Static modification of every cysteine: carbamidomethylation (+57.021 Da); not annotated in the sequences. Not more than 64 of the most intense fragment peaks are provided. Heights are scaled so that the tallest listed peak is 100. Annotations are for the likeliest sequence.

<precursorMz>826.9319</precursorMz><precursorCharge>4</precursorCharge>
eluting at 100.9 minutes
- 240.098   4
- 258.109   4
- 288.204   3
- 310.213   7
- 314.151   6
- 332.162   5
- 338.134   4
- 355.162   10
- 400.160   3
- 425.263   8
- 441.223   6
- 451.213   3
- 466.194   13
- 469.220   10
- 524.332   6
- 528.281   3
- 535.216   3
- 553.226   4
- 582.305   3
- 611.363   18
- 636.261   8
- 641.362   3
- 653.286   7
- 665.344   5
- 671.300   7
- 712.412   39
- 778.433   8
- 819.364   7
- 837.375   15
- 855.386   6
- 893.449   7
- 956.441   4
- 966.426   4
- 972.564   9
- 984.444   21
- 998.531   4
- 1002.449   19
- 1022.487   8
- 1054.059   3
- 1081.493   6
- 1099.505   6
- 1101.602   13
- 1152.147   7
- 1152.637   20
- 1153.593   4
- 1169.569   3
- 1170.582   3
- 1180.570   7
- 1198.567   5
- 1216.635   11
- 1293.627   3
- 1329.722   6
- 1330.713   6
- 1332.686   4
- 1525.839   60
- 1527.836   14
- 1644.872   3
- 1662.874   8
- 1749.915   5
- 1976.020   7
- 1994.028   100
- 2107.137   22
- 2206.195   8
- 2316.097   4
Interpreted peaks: 288.204: y2 +LR, 425.263: y3 +H, 524.332: y4 +V, 611.363: y5 +S, 712.412: y6 +T, 972.564: y8 +FL, 1101.602: y9 +E, 1216.635: y10 +D, 1329.722: y11 +L, 1525.839: y13 +PV, 1662.874: y14 +H, 1749.915: y15 +S, 1994.028: y17 +PF, 665.344: y17(3+), 2107.137: y18 +L, 1054.059: y18(2+), 2206.195: y19 +V, 1152.147: y20(2+) +P, 355.162: b3 +QPE, 671.300: b6 +QST, 855.386: b8 +PS, 1002.449: b9 +F, 1099.505: b10 +P, 1198.567: b11 +V, 1976.020: b18, 1644.872: y14-H2O, 338.134: b3-NH3, 466.194: b4-NH3, 553.226: b5-NH3, 653.286: b6-H2O, 837.375: b8-H2O, 984.444: b9-H2O, 1081.493: b10-H2O, 1180.570: b11-H2O, 1293.627: b12-H2O, 2316.097: b21-NH3, 1170.582: a11, 240.098: internal EQ-H2O, 258.109: internal EQ, 310.213: internal PVL, 314.151: internal PSF-H2O, 332.162: internal PSF, 469.220: internal PFSH, 528.281: internal PSFPV, 641.362: internal PSFPVL
Candidate: QPEQSTPSFPVLPFSHPVLDEFLTSVHLR
Probability: 99%
Close rivals: -
PTMs: none | Calculated monoisotopic mass: 3303.6928 Da | Share of listed intensity explained: 82% | Bond coverage: 19 of 28 | Protein: DEAD/DEAH box helicase (SMACR_01134, A0A8S8ZM46) | Location: 414-442 | Taxon: Sordaria macrospora | Precursor neutral mass: 3303.698 Da | Residues the ladder does not order: Q1-E3, Q4-T6, P7-S8, P13-F14, P17-V18, F22-L23, L28-R29

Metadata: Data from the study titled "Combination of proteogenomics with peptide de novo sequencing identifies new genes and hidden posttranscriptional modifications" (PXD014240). Species: Sordaria macrospora. Cleaved with trypsin.